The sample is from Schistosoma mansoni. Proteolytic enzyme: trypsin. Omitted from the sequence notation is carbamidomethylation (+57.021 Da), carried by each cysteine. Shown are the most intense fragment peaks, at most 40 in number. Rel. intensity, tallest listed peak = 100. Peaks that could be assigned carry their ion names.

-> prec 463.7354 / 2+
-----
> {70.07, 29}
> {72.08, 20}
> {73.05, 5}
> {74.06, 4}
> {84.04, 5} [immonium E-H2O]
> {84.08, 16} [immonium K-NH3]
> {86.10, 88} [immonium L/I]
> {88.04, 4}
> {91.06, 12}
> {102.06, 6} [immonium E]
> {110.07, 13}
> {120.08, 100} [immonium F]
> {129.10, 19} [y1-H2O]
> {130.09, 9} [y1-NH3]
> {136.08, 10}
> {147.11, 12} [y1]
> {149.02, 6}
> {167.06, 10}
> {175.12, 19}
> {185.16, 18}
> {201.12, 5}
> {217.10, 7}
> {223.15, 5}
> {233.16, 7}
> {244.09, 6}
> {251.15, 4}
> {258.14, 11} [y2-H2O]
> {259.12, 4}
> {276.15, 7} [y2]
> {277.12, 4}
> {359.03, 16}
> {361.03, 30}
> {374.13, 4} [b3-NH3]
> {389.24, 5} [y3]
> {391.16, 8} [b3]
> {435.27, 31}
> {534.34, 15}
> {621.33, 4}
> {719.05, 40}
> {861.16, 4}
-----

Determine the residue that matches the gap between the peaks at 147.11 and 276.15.
Measured gap 129.04 versus residue mass 129.04: a match to glutamate (E).

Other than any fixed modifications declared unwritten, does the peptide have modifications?
No, none to report.

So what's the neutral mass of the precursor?
It is 925.456 Da, since (m/z − 1.00728) × 2 gives that value.

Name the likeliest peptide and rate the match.
FNEFIEK
Match confidence: confident
Also possible: none in contention